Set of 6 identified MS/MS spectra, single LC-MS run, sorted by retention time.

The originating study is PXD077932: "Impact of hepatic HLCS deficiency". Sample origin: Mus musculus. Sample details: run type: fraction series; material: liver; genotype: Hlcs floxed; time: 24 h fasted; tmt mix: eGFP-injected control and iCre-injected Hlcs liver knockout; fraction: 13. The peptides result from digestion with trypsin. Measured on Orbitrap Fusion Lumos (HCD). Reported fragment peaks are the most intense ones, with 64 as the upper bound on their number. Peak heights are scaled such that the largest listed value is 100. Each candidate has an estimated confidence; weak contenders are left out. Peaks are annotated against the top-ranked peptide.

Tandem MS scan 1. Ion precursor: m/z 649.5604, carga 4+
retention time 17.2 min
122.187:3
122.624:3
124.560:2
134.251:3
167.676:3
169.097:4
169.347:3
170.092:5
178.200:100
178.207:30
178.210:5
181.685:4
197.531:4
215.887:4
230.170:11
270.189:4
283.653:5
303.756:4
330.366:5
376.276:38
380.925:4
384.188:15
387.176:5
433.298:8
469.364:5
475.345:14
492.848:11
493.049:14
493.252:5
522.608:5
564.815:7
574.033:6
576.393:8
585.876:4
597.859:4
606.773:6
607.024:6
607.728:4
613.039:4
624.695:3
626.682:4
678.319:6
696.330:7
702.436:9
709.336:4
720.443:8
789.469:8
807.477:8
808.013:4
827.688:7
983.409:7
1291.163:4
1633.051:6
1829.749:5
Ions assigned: 376.276 y1 +K[TMT6plex]; 475.345 y2 +V; 576.393 y3 +T; 720.443 y5 +GS; 807.477 y6 +S; 169.097 b2 +AP; 384.188 b4 +NT; 696.330 b8; 702.436 y5-H2O; 789.469 y6-H2O; 678.319 b8-H2O; 230.170 cleaved tag
Suggested sequence: APNTPASGANGDGSM[Oxidation]SQTQSGSTVK[TMT6plex]
Match probability: 0.90
Precursor mass error: +1.7 ppm; Share of listed intensity explained: 29%; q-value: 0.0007; Protein match: Protease 1 (P15636); Species: Achromobacter lyticus

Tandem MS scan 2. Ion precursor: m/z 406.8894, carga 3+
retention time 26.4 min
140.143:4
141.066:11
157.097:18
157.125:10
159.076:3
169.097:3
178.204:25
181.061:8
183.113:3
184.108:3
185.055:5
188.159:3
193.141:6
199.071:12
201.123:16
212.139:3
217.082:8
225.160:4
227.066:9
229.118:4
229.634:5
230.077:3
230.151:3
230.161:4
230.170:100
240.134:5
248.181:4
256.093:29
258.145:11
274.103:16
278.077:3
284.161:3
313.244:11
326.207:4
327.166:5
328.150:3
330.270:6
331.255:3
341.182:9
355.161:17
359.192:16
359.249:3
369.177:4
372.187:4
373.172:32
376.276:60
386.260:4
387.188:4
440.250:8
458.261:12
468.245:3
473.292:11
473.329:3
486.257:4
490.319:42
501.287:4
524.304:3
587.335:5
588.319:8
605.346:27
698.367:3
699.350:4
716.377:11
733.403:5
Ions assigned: 376.276 y1 +K[TMT6plex]; 490.319 y2 +N; 605.346 y3 +D; 733.403 y4 +Q; 157.097 b2 +VG; 258.145 b3 +T; 373.172 b4 +D; 486.257 b5 +I; 359.249 y1-NH3; 473.292 y2-NH3; 587.335 y3-H2O; 588.319 y3-NH3; 716.377 y4-NH3; 240.134 b3-H2O; 355.161 b4-H2O; 468.245 b5-H2O; 230.151 a3; 458.261 a5; 256.093 int. GTD-H2O; 274.103 int. GTD; 387.188 int. GTDI; 230.170 cleaved tag
Suggested sequence: VGTDIQDNK[TMT6plex]
Match probability: 0.99
Precursor mass error: +0.7 ppm; Share of listed intensity explained: 63%; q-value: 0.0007; Protein match: Farnesyl pyrophosphate synthase (Fdps, Q920E5); Species: Mus musculus

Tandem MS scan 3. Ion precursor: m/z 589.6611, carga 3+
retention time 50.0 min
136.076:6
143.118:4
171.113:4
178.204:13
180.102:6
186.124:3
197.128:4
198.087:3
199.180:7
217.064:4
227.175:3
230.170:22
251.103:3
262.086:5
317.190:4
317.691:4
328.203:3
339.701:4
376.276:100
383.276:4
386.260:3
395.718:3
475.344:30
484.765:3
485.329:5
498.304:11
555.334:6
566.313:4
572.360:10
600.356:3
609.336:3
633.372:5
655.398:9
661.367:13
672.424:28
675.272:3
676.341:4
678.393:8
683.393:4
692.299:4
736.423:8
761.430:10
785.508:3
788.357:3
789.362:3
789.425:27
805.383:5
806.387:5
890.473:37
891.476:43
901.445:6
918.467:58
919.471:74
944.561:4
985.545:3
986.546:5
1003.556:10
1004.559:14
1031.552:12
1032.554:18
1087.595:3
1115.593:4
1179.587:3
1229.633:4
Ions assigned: 376.276 y1 +K[TMT6plex]; 475.344 y2 +V; 736.423 y4 +M[Oxidation]N; 227.175 b2 +LL; 383.276 b3 +R; 498.304 b4 +D; 661.367 b5 +Y; 789.425 b6 +Q; 918.467 b7 +E; 1031.552 b8 +L; 572.360 y3-NH3; 672.424 y4-CH4SO; 785.508 y5-CH4SO; 901.445 b7-NH3; 199.180 a2; 633.372 a5; 761.430 a6; 890.473 a7; 1003.556 a8; 262.086 int. M[Oxidation]N; 136.076 Imm-Y; 230.170 cleaved tag
Suggested sequence: LLRDYQELM[Oxidation]NVK[TMT6plex]
Match probability: 0.99
Precursor mass error: +0.9 ppm; Share of listed intensity explained: 57%; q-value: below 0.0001; Protein match: Keratin, type II cytoskeletal 2 epidermal (KRT2, P35908); Species: Homo sapiens

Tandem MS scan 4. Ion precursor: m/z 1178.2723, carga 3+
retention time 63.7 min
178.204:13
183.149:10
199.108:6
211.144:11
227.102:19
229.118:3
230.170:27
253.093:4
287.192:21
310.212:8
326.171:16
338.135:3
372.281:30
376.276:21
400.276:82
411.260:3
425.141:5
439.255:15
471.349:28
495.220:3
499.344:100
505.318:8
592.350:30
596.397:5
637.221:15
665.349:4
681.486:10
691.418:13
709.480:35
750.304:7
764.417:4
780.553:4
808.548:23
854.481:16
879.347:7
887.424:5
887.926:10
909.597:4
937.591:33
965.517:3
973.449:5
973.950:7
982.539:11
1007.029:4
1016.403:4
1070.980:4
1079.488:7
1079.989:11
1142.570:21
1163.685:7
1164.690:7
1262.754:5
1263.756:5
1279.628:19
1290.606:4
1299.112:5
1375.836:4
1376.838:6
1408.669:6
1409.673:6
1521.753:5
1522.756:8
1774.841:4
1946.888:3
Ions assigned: 376.276 y1 +K[TMT6plex]; 505.318 y2 +E; 592.350 y3 +S; 691.418 y4 +V; 854.481 y5 +Y; 982.539 y6 +Q; 1142.570 y7 +C[Carbamidomethyl]; 1279.628 y8 +H; 1408.669 y9 +E; 1521.753 y10 +L; 887.424 y12++ +HD; 973.449 y14++ +GD; 1079.488 y16++ +PD; 287.192 b1 +[TMT6plex]-G; 400.276 b2 +L; 499.344 b3 +V; 596.397 b4 +P; 709.480 b5 +I; 808.548 b6 +V; 937.591 b7 +E; 1163.685 b9 +PE; 1262.754 b10 +V; 1375.836 b11 +L; 965.517 y6-NH3; 1070.980 y16-NH3++; 372.281 a2; 471.349 a3; 681.486 a5; 780.553 a6; 909.597 a7; 183.149 int. PI-CO; 199.108 int. EP-CO; 211.144 int. PI; 227.102 int. EP; 229.118 int. VE; 253.093 int. DH; 310.212 int. LVP; 326.171 int. VEP; 425.141 int. DGDH; 439.255 int. PIVE; 495.220 int. HDLE; 637.221 int. PDGDHD; 665.349 int. PIVEPE; 230.170 cleaved tag; 887.926 y12++ iso1; 973.950 y14++ iso1; 1079.989 y16++ iso1; 1164.690 b9 iso1; 1263.756 b10 iso1; 1376.838 b11 iso1; 1409.673 y9 iso1; 1522.756 y10 iso1
Suggested sequence: [TMT6plex]-GLVPIVEPEVLPDGDHDLEHC[Carbamidomethyl]QYVSEK[TMT6plex]
Match probability: 0.99
Precursor mass error: -0.3 ppm; Share of listed intensity explained: 93%; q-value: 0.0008; Protein match: Fructose-bisphosphate aldolase B (Aldob, Q91Y97); Species: Mus musculus; Specificity: one end was not made by the enzyme

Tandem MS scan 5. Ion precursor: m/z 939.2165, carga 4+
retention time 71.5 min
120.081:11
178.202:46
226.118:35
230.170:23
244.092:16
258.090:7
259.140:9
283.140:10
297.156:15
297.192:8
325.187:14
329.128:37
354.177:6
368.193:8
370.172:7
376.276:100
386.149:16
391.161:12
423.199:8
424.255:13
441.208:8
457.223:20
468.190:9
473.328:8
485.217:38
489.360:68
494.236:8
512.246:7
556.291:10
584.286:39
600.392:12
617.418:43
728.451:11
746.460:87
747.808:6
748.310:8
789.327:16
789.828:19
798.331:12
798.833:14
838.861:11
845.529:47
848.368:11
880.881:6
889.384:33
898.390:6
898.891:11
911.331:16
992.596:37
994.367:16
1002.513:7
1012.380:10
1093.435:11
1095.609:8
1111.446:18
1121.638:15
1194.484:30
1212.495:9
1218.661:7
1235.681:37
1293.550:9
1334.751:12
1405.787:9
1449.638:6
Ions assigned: 376.276 y1 +K[TMT6plex]; 489.360 y2 +L; 617.418 y3 +Q; 746.460 y4 +E; 845.529 y5 +V; 992.596 y6 +F; 1121.638 y7 +E; 1235.681 y8 +N; 1334.751 y9 +V; 1405.787 y10 +A; 258.090 b2 +C[Carbamidomethyl]P; 329.128 b3 +A; 386.149 b4 +G; 485.217 b5 +V; 584.286 b6 +V; 747.808 b14++; 798.331 b15++ +T; 898.390 b17++ +VT; 600.392 y3-NH3; 728.451 y4-H2O; 1218.661 y8-NH3; 789.327 b15-H2O++; 838.861 b16-H2O++; 889.384 b17-H2O++; 457.223 a5; 556.291 a6; 226.118 int. PQ; 244.092 int. NE; 283.140 int. GPQ; 297.156 int. PQA; 325.187 int. PAGV; 354.177 int. GPQA; 368.193 int. PQAA; 370.172 int. SGPQ; 391.161 int. NEF; 424.255 int. PAGVV; 120.081 Imm-F; 230.170 cleaved tag; 748.310 b14++ iso1; 789.828 b15-H2O++ iso1; 798.833 b15++ iso1; 898.891 b17++ iso1
Suggested sequence: C[Carbamidomethyl]PAGVVPAC[Carbamidomethyl]HNSEDTVTISGPQAAVNEFVEQLK[TMT6plex]
Match probability: 0.99
Precursor mass error: +0.7 ppm; Share of listed intensity explained: 78%; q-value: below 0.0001; Protein match: Fatty acid synthase (Fasn, P19096); Species: Mus musculus

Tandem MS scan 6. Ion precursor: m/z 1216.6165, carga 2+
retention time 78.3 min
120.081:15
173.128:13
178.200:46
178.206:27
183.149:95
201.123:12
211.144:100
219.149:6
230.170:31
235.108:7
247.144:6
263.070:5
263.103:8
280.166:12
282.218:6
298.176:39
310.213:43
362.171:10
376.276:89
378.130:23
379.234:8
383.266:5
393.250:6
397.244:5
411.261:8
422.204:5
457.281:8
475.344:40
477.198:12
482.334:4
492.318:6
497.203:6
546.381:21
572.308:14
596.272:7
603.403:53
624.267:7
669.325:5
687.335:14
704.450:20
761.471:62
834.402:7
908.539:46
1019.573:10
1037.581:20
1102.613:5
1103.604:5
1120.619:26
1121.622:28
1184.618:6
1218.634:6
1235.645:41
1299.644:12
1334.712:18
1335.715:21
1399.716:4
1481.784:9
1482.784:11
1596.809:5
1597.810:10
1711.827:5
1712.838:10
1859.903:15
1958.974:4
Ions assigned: 376.276 y1 +K[TMT6plex]; 475.344 y2 +V; 546.381 y3 +A; 603.403 y4 +G; 704.450 y5 +T; 761.471 y6 +G; 908.539 y7 +F; 1037.581 y8 +E; 1184.618 y9 +M[Oxidation]; 1299.644 y10 +D; 201.123 b2 +SL; 298.176 b3 +P; 411.261 b4 +I; 1019.573 y8-H2O; 1120.619 y9-CH4SO; 1235.645 y10-CH4SO; 1334.712 y11-CH4SO; 1481.784 y12-CH4SO; 1596.809 y13-CH4SO; 1711.827 y14-CH4SO; 280.166 b3-H2O; 393.250 b4-H2O; 492.318 b5-H2O; 173.128 a2; 383.266 a4; 310.213 int. PIV; 362.171 int. VFD; 378.130 int. FDD; 457.281 int. PIVF; 477.198 int. VFDD; 572.308 int. PIVFD; 687.335 int. PIVFDD; 120.081 Imm-F; 230.170 cleaved tag; 1121.622 y9-CH4SO iso1; 1335.715 y11-CH4SO iso1; 1482.784 y12-CH4SO iso1; 1597.810 y13-CH4SO iso1; 1712.838 y14-CH4SO iso1
Suggested sequence: SLPIVFDDFVDM[Oxidation]EFGTGAVK[TMT6plex]
Match probability: 0.99
Precursor mass error: +0.0 ppm; Share of listed intensity explained: 68%; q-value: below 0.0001; Protein match: Valine--tRNA ligase (Vars1, Q9Z1Q9); Species: Mus musculus